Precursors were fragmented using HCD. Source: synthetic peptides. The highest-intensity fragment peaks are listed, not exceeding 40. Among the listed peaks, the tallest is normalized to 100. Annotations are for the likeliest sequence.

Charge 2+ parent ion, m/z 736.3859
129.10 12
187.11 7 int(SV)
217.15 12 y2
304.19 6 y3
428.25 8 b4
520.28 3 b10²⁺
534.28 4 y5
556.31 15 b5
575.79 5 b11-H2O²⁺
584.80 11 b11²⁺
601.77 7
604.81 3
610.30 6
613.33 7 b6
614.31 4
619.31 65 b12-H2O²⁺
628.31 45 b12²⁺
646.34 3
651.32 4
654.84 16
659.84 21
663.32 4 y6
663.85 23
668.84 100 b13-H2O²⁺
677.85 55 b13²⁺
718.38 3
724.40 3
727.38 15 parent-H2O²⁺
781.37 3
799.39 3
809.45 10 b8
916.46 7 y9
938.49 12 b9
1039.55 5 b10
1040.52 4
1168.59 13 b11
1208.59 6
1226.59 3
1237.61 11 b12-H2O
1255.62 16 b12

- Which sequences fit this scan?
  KEGLQGPVETESVV
How sure: high, 99%